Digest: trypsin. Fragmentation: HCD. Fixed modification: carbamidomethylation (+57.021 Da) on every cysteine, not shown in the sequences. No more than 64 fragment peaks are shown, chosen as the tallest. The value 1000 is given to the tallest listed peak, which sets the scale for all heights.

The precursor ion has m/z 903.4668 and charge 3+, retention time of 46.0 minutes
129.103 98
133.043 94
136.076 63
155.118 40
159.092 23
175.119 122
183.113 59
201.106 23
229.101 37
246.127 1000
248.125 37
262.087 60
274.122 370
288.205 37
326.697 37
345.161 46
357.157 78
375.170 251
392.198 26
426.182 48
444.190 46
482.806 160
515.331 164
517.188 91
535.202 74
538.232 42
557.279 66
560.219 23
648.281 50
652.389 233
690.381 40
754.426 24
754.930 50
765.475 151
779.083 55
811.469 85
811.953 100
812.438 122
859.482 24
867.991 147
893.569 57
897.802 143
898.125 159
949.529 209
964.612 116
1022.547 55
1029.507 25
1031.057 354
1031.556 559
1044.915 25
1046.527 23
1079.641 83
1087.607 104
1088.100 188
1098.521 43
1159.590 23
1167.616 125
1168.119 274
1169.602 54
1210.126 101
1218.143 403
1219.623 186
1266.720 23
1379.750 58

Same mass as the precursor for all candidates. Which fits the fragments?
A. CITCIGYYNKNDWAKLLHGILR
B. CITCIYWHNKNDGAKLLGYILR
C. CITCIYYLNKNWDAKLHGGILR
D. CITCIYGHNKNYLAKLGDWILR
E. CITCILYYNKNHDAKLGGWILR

C = CITCIYYLNKNWDAKLHGGILR.

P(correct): 0.99
Fragment ions:
| m/z | ion |
|---|---|
| 175.12 | y1 |
| 288.21 | y2 |
| 515.33 | y5 |
| 652.39 | y6 |
| 326.70 | y6++ |
| 765.48 | y7 |
| 893.57 | y8 |
| 964.61 | y9 |
| 482.81 | y9++ |
| 1079.64 | y10 |
| 1379.75 | y12 |
| 690.38 | y12++ |
| 754.43 | y13++ |
| 867.99 | y15++ |
| 949.53 | y16++ |
| 1031.06 | y17++ |
| 1087.61 | y18++ |
| 1167.62 | y19++ |
| 1218.14 | y20++ |
| 274.12 | b2 |
| 375.17 | b3 |
| 535.20 | b4 |
| 648.28 | b5 |
| 859.48 | y15-NH3++ |
| 1022.55 | y17-NH3++ |
| 357.16 | b3-H2O |
| 517.19 | b4-H2O |
| 133.04 | a1 |
| 246.13 | a2 |
| 897.80 | p-NH3+++ |
| 262.09 | int TC |
| 538.23 | int TCIY |
| 136.08 | imm Y |
| 159.09 | imm W |
| 1031.56 | y17++ iso1 |
| 1088.10 | y18++ iso1 |
| 1168.12 | y19++ iso1 |